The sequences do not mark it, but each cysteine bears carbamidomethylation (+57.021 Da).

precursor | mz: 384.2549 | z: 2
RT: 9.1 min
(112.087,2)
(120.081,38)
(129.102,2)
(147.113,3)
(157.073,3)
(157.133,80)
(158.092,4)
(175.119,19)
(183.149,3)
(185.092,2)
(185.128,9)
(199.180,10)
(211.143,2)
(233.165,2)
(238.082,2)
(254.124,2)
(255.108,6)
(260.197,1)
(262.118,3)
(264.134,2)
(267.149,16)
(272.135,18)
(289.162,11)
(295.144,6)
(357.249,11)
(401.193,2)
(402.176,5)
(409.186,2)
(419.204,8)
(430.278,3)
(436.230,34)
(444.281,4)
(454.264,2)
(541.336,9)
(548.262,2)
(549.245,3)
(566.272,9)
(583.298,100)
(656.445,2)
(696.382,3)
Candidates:
  LLPSPLK [90%]
Error: -0.0 ppm; Backbone bonds with an ion: 5 of 6; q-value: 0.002; Neutral mass: 766.495 Da
Assigned peaks: 147.113 y(1); 260.197 y(2); 357.249 y(3); 444.281 y(4); 541.336 y(5); 129.102 y(1)-H2O; 199.180 a(2)

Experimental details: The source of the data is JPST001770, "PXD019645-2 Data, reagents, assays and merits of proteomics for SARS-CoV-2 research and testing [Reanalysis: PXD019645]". The protease here was trypsin. Tandem mass spectra were obtained on Orbitrap Fusion Lumos.